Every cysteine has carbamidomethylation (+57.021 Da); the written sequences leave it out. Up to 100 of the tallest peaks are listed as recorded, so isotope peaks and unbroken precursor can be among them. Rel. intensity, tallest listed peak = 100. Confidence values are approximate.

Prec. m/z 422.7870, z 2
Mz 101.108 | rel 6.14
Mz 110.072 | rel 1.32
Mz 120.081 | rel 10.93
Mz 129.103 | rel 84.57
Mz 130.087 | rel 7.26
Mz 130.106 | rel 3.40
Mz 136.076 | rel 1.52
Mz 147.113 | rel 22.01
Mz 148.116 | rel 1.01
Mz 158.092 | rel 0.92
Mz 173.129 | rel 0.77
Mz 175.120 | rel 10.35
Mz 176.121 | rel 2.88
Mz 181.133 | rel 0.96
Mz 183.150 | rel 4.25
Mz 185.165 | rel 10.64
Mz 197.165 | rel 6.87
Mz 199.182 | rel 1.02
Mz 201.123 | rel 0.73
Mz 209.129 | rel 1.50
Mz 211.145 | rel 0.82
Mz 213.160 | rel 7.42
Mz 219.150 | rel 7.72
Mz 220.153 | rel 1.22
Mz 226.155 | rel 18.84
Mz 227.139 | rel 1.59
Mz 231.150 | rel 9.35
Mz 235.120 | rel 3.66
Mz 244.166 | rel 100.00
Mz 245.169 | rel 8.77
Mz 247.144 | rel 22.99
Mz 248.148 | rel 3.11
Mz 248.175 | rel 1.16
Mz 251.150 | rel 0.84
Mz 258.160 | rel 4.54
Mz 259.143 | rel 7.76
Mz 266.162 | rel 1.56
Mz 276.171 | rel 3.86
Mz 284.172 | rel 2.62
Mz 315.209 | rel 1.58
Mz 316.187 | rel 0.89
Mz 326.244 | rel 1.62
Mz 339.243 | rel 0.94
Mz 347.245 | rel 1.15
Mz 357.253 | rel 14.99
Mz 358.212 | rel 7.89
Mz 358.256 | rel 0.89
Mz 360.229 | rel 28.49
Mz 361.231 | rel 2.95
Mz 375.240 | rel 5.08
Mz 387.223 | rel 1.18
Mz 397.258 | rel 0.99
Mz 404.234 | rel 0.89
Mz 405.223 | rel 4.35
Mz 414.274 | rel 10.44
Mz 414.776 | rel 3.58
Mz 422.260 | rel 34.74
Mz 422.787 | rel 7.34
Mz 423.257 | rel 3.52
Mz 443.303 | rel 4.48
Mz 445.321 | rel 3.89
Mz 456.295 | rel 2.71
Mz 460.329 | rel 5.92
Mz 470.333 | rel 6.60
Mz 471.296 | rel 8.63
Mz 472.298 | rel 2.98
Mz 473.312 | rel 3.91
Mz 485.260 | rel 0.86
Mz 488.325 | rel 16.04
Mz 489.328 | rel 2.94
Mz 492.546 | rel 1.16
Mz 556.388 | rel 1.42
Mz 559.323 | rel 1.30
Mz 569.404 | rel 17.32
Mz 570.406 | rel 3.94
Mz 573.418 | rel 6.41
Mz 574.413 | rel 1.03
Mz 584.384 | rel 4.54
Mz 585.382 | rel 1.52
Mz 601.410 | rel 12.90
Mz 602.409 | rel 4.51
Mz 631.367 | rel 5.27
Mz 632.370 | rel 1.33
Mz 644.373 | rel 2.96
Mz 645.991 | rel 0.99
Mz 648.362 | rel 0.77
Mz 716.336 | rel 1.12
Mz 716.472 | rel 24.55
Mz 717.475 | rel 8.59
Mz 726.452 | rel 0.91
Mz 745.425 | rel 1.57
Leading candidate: KFVILPK
Certainty: 99%
Formula: C43H73N9O8
Bonds covered: 6 of 6
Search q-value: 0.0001
Neutral mass: 843.559 Da
Residues the ladder does not order: none
Identified fragments: 244.17 -> y2; 129.10 -> y1-H2O; 360.23 -> internal FVI; 716.47 -> y6; 247.14 -> internal FV; 147.11 -> y1; 226.16 -> y2-H2O; 569.40 -> y5; 488.33 -> b4; 357.25 -> y3; 601.41 -> b5; 120.08 -> imm F; 185.17 -> internal VI-CO; 414.27 -> precursor-NH3++; 245.17 -> y2 isotope; 471.30 -> b4-NH3; 717.48 -> y6 isotope; 358.21 -> b3-NH3; 259.14 -> b2-NH3; 219.15 -> internal FV-CO; 213.16 -> internal VI; 422.79 -> precursor++; 130.09 -> y1-NH3; 470.33 -> y4; 573.42 -> a5; 101.11 -> a1; 460.33 -> a4; 375.24 -> b3; 258.16 -> b2-H2O; 584.38 -> b5-NH3; 602.41 -> b5 isotope; 183.15 -> internal LP-CO; 570.41 -> y5 isotope; 473.31 -> internal FVIL; 276.17 -> b2; 414.78 -> precursor-NH3++ isotope; 130.11 -> y1-H2O isotope; 248.15 -> internal FV isotope; 472.30 -> b4-NH3 isotope; 361.23 -> internal FVI isotope; 489.33 -> b4 isotope; 326.24 -> internal VIL; 227.14 -> y2-NH3; 585.38 -> b5-NH3 isotope; 220.15 -> internal FV-CO isotope; 248.18 -> a2; 347.25 -> a3; 148.12 -> y1 isotope; 339.24 -> y3-H2O; 358.26 -> y3 isotope; 211.15 -> internal LP

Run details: Proteins were subjected to digestion with trypsin. Analysis was carried out on Q Exactive.